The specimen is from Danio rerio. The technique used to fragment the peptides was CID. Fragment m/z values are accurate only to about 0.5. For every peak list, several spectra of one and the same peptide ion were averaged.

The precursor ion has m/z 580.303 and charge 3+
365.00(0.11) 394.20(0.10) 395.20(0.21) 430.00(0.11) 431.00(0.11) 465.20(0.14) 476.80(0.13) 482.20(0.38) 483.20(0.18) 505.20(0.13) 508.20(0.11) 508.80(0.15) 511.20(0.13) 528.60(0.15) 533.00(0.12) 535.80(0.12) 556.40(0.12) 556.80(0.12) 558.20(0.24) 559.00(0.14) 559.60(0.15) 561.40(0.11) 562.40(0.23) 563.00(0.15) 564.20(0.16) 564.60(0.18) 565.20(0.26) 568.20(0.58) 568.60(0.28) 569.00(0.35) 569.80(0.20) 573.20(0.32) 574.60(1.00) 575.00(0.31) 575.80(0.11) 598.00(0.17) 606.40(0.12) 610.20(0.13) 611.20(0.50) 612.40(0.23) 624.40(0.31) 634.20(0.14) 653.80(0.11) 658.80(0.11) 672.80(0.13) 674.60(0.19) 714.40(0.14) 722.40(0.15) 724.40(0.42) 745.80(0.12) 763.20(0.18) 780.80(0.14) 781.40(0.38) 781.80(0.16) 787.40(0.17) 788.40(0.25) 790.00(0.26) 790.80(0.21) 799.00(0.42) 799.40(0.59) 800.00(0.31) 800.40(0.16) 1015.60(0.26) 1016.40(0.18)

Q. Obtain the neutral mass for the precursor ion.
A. 1737.887 Da, from (m/z − 1.00728) × 3.

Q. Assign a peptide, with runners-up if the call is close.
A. {"AAASPLLYDLLESTM[+15.9949]K": 0.99}

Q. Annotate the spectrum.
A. 394.20 (b8++) | 395.20 (y3) | 465.20 (y4-NH3) | 476.80 (y8++) | 482.20 (y4) | 508.20 (b10++) | 558.20 (y9++) | 574.60 (prec-H2O+++) | 611.20 (y5) | 624.40 (b7) | 672.80 (b13++) | 724.40 (y6) | 787.40 (b8) | 799.40 (y14++) | 1015.60 (b10) | 1016.40 (b10 13C)

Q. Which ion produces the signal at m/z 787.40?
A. Assignment for m/z 787.40: b8, i.e. the first 8 residues (AAASPLLY), charge 1+.